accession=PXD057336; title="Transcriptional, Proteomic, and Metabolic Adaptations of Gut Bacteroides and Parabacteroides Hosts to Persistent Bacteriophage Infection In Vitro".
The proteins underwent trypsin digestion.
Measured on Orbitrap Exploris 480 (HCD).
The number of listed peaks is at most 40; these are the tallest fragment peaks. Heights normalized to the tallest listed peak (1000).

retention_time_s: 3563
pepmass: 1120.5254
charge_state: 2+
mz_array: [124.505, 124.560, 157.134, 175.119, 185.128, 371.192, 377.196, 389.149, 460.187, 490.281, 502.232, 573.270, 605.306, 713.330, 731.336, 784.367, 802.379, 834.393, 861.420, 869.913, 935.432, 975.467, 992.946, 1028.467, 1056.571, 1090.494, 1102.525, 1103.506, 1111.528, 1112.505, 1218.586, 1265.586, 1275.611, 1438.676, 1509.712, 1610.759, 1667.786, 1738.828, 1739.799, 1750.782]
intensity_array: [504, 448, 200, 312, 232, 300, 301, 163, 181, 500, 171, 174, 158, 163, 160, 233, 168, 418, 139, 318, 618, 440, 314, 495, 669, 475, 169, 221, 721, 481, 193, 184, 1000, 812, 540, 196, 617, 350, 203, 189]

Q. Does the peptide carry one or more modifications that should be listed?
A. No modification to report.

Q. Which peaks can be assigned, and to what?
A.
y1 175.119
y3 377.196
y4 490.281
y5 605.306
y7 861.420
y8 975.467
y9 1090.494
y10 1218.586
y11 1275.611
y12 1438.676
y13 1509.712
y14 1610.759
y15 1667.786
y15^2+ 834.393
y16 1738.828
y16^2+ 869.913
y17^2+ 935.432
y18^2+ 992.946
y19^2+ 1028.467
b2 185.128
b4 371.192
b5 502.232
b6 573.270
b8 731.336
b9 802.379
b13 1265.586
b17 1750.782
b8-18 713.330
b9-18 784.367
a2 157.134
precursor-18^2+ 1111.528
internal ADMA 389.149

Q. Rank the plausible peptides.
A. {"AIADMAGTAYGKDNQQDIAMR": "almost certain, 99%"}

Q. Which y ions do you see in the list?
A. y1, y3, y4, y5, y7, y8, y9, y10, y11, y12, y13, y14, y15, y16, y17, y18 and y19.